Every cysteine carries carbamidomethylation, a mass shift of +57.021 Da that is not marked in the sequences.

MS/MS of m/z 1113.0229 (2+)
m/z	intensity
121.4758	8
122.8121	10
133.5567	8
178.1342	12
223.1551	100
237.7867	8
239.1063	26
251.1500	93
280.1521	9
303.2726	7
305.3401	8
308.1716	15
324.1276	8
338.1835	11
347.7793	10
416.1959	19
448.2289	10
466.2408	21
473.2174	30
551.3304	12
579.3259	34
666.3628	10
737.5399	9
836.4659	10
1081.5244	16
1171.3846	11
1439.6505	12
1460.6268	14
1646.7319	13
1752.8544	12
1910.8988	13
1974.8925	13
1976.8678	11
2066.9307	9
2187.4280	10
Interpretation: HISQISVAEDDDESLLGHLM[+15.9949], probability 99%
Modifications: oxidation on M20
Elemental formula: C93H149N25O36S
Calculated monoisotopic mass: 2224.0318 Da
Mass error: -0.2 ppm
Protein's organism: Homo sapiens
Residues whose order the peaks leave open: H1-I2, E9-E13, S14-L16, H18-M20
Annotated peaks:
121.4758	8	unknown
122.8121	10	unknown
133.5567	8	unknown
178.1342	12	unknown
223.1551	100	a2
237.7867	8	unknown
239.1063	26	unknown
251.1500	93	b2
280.1521	9	unknown
303.2726	7	unknown
305.3401	8	unknown
308.1716	15	int. LGH
324.1276	8	unknown
338.1835	11	b3
347.7793	10	unknown
416.1959	19	y3
448.2289	10	b4-H2O
466.2408	21	b4
473.2174	30	y4
551.3304	12	a5
579.3259	34	b5
666.3628	10	b6
737.5399	9	unknown
836.4659	10	b8
1081.5244	16	y10-CH4SO
1171.3846	11	unknown
1439.6505	12	b13
1460.6268	14	y13
1646.7319	13	y15
1752.8544	12	b16
1910.8988	13	y18-CH4SO
1974.8925	13	y18
1976.8678	11	unknown
2066.9307	9	unknown
2187.4280	10	unknown

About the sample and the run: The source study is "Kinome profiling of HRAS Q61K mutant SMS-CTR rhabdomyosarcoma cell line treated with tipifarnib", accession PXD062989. This sample is of Homo sapiens origin. Recorded for this sample: strain: SMS-CTR; material: rhabdomyosarcoma cell line; genotype: HRAS Q61K mutant; extract: multiplexed kinase inhibitor bead enrichment. The proteins had been digested by trypsin. Precursors were fragmented using HCD; instrument: Q Exactive HF.